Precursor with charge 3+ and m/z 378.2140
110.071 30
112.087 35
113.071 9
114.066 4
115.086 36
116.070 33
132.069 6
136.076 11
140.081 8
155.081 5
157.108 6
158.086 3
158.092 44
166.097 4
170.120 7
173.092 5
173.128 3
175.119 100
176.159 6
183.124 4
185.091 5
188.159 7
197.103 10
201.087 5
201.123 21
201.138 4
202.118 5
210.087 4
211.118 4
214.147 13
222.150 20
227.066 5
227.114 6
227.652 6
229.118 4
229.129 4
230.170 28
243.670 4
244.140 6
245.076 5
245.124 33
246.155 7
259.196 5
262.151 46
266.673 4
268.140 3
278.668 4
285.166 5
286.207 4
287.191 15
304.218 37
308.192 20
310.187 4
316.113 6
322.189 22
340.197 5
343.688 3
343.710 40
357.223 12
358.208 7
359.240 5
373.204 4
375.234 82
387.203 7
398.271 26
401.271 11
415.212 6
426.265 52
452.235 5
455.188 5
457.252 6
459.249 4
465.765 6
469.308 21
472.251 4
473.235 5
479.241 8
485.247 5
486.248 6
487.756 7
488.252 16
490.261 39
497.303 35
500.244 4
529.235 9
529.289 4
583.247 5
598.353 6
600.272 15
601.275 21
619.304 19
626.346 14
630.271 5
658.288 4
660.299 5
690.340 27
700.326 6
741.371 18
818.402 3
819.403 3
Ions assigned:
175.119: y1
262.151: y2
375.234: y3
490.261: y4
619.304: y5
690.340: y6
287.191: b1
222.150: b2^2
322.189: b4^2
157.108: y1-H2O
158.092: y1-NH3
244.140: y2-H2O
245.124: y2-NH3
357.223: y3-H2O
358.208: y3-NH3
472.251: y4-H2O
473.235: y4-NH3
415.212: y7-NH3^2
426.265: b2-NH3
497.303: b3-NH3
626.346: b4-NH3
741.371: b5-NH3
259.196: a1
173.092: internal AE-CO
173.128: internal LS-CO
201.087: internal AE
201.123: internal LS
227.066: internal ED-H2O
229.118: internal DL
245.076: internal ED
316.113: internal AED
112.087: Imm-R-NH3
230.170: tag ion
Potential peptides:
1. [+229.1629]-GRAEDLSR 99%
PTMs: a TMT 6/10/11-plex tag on the N-terminus
Formula: C43[13C]4H82N15[15N]O16
Mass error: +0.2 ppm
Bond coverage: 7 of 7
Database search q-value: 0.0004
Organism: Homo sapiens

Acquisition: The analysed material came from Homo sapiens. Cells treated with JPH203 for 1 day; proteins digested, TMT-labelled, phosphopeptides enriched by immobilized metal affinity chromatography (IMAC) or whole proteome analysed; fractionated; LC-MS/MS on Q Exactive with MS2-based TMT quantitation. Sample details: strain: KKU-100; material: biliary tract cancer cells; extract: whole proteome. Digest: trypsin. Instrument of acquisition: Q Exactive.